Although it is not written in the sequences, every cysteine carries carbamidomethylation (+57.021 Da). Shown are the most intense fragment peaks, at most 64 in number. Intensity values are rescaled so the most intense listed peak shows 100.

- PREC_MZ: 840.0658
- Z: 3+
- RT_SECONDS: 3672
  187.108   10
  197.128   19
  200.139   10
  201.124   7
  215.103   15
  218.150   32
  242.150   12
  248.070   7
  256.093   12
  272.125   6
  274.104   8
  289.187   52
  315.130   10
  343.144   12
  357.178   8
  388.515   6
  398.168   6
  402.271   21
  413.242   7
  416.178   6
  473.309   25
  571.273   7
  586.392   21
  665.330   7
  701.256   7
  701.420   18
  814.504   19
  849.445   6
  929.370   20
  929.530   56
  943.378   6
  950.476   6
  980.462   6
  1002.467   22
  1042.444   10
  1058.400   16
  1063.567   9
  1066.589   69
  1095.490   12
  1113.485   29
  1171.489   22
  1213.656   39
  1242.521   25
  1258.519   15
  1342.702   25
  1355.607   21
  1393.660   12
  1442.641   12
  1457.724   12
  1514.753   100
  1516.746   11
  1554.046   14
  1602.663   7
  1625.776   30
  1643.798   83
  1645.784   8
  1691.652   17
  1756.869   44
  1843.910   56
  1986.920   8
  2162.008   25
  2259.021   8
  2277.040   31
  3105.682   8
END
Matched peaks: y2 +AK at 218.150; y3 +A at 289.187; y4 +I at 402.271; y5 +A at 473.309; y6 +I at 586.392; y7 +D at 701.420; y8 +I at 814.504; y9 +D at 929.530; y10 +H at 1066.589; y11 +F at 1213.656; y12 +E at 1342.702; y13 +D at 1457.724; y14 +G at 1514.753; y15 +E at 1643.798; y16 +I at 1756.869; y17 +S at 1843.910; y18++ +C at 1002.467; y20 +GT at 2162.008; y21 +D at 2277.040; b3 +AAV at 242.150; b4 +D at 357.178; y2-H2O at 200.139; y2-NH3 at 201.124; y15-H2O at 1625.776; y18-NH3 at 1986.920; y21-H2O at 2259.021; int. VD-CO at 187.108; int. VD at 215.103; int. CS at 248.070; int. DGT-H2O at 256.093; int. VDG at 272.125; int. DGT at 274.104; int. IDIA at 413.242
Best match: AAVDGTCSIEGDEFHDIDIAIAAK
Estimated confidence: 0.99
Elemental formula: C107H168N28O40S | Bonds covered: 19 of 23 | Residues the ladder does not order: A1-V3, G5-T6, A23-K24

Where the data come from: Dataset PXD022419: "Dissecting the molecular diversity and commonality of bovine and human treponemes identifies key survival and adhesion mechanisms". Experimental condition: organism: Treponema phagedenis; material: cell pellet. Enzyme used for proteolysis: trypsin. The spectra were recorded on Q Exactive.